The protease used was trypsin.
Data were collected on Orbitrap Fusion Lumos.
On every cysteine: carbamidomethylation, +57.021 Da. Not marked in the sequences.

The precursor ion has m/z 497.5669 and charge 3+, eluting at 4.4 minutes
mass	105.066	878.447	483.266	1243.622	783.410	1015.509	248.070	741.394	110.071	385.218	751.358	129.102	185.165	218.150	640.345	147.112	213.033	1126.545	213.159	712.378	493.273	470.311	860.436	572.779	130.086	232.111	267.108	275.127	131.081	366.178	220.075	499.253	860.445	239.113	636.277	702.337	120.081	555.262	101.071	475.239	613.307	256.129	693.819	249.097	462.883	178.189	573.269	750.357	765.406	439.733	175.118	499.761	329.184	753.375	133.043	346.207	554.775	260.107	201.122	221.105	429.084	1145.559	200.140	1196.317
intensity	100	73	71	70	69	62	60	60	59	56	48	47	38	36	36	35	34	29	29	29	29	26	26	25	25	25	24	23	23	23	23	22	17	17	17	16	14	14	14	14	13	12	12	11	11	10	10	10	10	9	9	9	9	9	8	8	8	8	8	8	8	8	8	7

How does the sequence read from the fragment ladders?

The precursor's neutral mass is 1489.679 Da, given m/z 497.5669 and charge 3+.

Take water plus a proton (19.018) as the start and read the y series from the C-terminus:
y1 147.112: +128.094 = K
y2 218.150: +71.038 = A
y3 346.207: +128.057 = Q
y4 493.273: +147.066 = F
y5 640.345: +147.072 = F
y6 741.394: +101.049 = T
y7 878.447: +137.053 = H
y8 1015.509: +137.062 = H
y10 1243.622: +228.113 = a gap (could be D + L/I, or E + V, or M + P, in either order)
Remainder from the last y ion to MH+: 247.06 = a gap (could be C(+57.02) + S, in either order)

These singly charged ions give only part of the sequence: <247.06><228.113>HHTFFQAK.

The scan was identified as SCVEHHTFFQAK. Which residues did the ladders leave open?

247.06 Da is SC(cam), whose residues add up to 247.063.
228.113 Da is VE, whose residues add up to 228.111.
The whole peptide comes to 1489.677 Da, against 1489.679 measured.

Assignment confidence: 0.99
Identified fragments:
101.071	Q immonium
110.071	H immonium
120.081	F immonium
129.102	y1-H2O
130.086	y1-NH3
133.043	C(cam) immonium
147.112	y1
200.140	y2-H2O
201.122	y2-NH3
218.150	y2
220.075	a2
221.105	internal HT-H2O
232.111	internal CV-CO
239.113	internal HT
248.070	b2
249.097	internal EH-H2O
260.107	internal CV
267.108	internal EH
329.184	y3-NH3
346.207	y3
366.178	internal VEH
439.733	y7²⁺
493.273	y4
499.253	y8-H2O²⁺
572.779	y9²⁺
613.307	y10-H2O²⁺
640.345	y5
693.819	y11-NH3²⁺
702.337	y11²⁺
741.394	y6
860.445	y7-H2O
878.447	y7
1015.509	y8
1126.545	y9-H2O
1243.622	y10